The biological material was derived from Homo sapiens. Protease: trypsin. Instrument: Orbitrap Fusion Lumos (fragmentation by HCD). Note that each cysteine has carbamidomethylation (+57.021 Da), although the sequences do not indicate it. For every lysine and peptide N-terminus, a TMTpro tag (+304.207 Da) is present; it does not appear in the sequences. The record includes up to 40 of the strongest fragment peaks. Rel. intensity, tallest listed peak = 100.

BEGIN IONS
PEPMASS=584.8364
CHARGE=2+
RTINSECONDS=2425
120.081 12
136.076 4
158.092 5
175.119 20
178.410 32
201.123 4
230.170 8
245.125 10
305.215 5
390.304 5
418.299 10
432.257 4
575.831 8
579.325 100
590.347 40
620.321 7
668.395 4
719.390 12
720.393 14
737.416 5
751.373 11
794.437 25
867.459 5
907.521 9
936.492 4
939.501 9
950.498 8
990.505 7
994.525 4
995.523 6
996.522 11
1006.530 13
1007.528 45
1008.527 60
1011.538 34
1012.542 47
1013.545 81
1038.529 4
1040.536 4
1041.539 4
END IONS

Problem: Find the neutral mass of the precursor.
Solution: Take the m/z, subtract 1.00728, multiply what remains by 2, and you get 1167.658 Da.

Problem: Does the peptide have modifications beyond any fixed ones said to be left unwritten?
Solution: No modification to report.

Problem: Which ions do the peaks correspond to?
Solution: 175.119: y1, 432.257: y4, 579.325: y5, 751.373: y7, 418.299: b1, 590.347: b3, 737.416: b4, 794.437: b5, 907.521: b6, 158.092: y1-17, 245.125: y2-17, 390.304: a1, 575.831: prec-18(2+), 120.081: imm F, 305.215: intact tag

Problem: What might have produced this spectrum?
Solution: LGDFGLSR 99%

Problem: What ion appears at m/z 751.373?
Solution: The peak at m/z 751.373 belongs to y7, i.e. the last 7 residues (GDFGLSR), charge 1+.

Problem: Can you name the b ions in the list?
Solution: b1, b3, b4, b5 and b6.

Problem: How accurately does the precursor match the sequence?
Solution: +0.8 ppm, based on a calculated m/z of 584.8359.

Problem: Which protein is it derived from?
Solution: Focal adhesion kinase 1 (PTK2, Q05397), residues 562 to 569; it is shared, with other genes numbering 1.